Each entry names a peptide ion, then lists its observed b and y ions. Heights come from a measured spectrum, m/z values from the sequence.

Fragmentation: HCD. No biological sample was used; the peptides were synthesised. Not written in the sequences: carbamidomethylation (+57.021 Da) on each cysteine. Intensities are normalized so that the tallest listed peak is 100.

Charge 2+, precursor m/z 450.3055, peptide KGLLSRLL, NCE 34
132.1019 8 y1+
186.1237 7 b2+
245.1860 3 y2+
299.2078 6 b3+
328.2161 5 b6++
384.7581 2 b7++
401.2871 3 y3+
412.2918 3 b4+
488.3191 25 y4+
601.4032 32 y5+
714.4872 22 y6+
771.5087 100 y7+

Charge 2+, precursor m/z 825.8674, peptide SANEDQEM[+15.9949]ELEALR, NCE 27
159.0764 19 b2+
175.1190 48 y1+
273.1194 27 b3+
288.2030 49 y2+
359.2401 100 y3+
402.1619 28 b4+
488.2827 93 y4+
517.1889 23 b5+
567.7766 3 y9++
601.3668 47 y5+
625.2901 5 y10++
645.2474 12 b6+
689.8114 7 y11++
730.4094 47 y6+
746.8328 42 y12++
774.2900 12 b7+
782.3514 2 y13++
877.4448 73 y7+
921.3254 5 b8+
1006.4874 81 y8+
1050.3680 10 b9+
1134.5459 52 y9+
1163.4521 9 b10+
1249.5729 93 y10+
1292.4948 11 b11+
1363.5319 5 b12+
1378.6155 29 y11+
1476.6158 6 b13+
1492.6584 6 y12+

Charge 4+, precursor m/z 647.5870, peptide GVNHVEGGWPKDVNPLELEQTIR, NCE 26
175.1190 3 y1+
288.2030 3 y2+
380.2216 5 y6++
389.2507 4 y3+
468.7198 3 b9++
497.2443 4 b14+++
507.2674 3 b5+
517.3093 15 y4+
529.5952 5 b15+++
549.8113 4 y9++
567.2899 1 b16+++
610.3041 7 b17+++
636.3100 3 b6+
638.8071 5 b12++
646.3519 20 y5+
647.9988 9 b18+++
688.3413 9 b13++
693.3315 1 b7+
745.3628 100 b14++
750.3529 3 b8+
759.4359 23 y6+
850.4312 6 b16++
888.4785 44 y7+
914.9525 14 b17++
936.4323 11 b9+

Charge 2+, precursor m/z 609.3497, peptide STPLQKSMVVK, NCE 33
147.1128 22 y1+
189.0870 10 b2+
246.1812 11 y2+
286.1397 2 b3+
345.2496 3 y3+
399.2238 2 b4+
410.2415 2 y7++
466.7835 7 y8++
476.2901 2 y4+
515.3099 100 y9++
527.2824 2 b5+
563.3221 11 y5+
565.8337 5 y10++
691.4171 14 y6+
819.4757 21 y7+
873.4499 1 b8+
932.5598 11 y8+
972.5182 3 b9+
1029.6125 26 y9+

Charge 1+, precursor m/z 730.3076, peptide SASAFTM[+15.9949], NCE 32
159.0764 13 b2+
166.0532 45 y1+
246.1084 14 b3+
267.1009 100 y2+
317.1456 19 b4+
414.1693 30 y3+
464.2140 5 b5+
485.2065 4 y4+
565.2617 4 b6+
572.2385 2 y5+

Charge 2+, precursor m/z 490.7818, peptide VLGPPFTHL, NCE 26
213.1598 28 b2+
269.1608 5 y2+
270.1812 6 b3+
307.6685 1 y5++
356.1949 26 y6++
370.2085 3 y3+
384.7056 10 y7++
441.2476 5 y8++
517.2769 2 y4+
614.3297 26 y5+
711.3824 17 y6+
768.4039 100 y7+
881.4880 10 y8+

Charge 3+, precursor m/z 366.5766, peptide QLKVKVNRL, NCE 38
132.1019 2 y1+
242.1499 1 b2+
288.2030 11 y2+
315.2083 10 y5++
364.7425 2 y6++
402.2459 95 y3+
405.7634 1 b7++
428.7900 6 y7++
469.3133 2 b4+
501.3144 100 y4+
629.4093 43 y5+
728.4777 20 y6+

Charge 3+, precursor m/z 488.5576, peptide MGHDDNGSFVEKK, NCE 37
147.1128 60 y1+
189.0692 7 b2+
252.1630 7 y4++
275.2078 87 y2+
325.6972 14 y5++
326.1281 28 b3+
335.6161 4 b6++
364.1268 7 b7++
369.2133 11 y6++
404.2504 56 y3+
441.1551 23 b4+
503.3188 100 y4+
556.1820 28 b5+
650.3872 55 y5+
670.2250 8 b6+
727.2464 33 b7+
737.4192 17 y6+
794.4407 5 y7+
814.2784 18 b8+
961.3469 6 b9+
1138.5375 5 y10+

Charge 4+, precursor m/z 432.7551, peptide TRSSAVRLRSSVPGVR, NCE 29
175.1190 21 y1+
214.6344 28 y4++
331.2088 10 y3+
343.2088 6 b9+++
372.2195 3 b10+++
379.7170 4 b7++
401.2302 10 b11+++
428.2616 100 y4+
432.2201 24 b4+
434.2530 5 b12+++
461.9442 3 y13+++
485.6111 24 b14+++
485.7932 8 y9++
490.9548 33 y14+++
503.2572 9 b5+
518.6339 26 b15+++
527.3300 3 y5+
614.3621 3 y6+
701.3940 2 y7+
727.9130 8 b14++

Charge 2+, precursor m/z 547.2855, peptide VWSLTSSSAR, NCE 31
175.1190 3 y1+
286.1550 21 b2+
333.1881 2 y3+
373.1870 6 b3+
420.2201 4 y4+
497.7513 1 y9++
507.2521 12 y5+
608.2998 28 y6+
721.3839 16 y7+
808.4159 100 y8+
994.4952 7 y9+

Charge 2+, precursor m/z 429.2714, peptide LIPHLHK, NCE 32
147.1128 8 y1+
227.1754 14 b2+
267.6610 9 y4++
284.1717 32 y2+
316.1874 65 y5++
372.7294 1 y6++
397.2558 27 y3+
534.3147 19 y4+
631.3674 100 y5+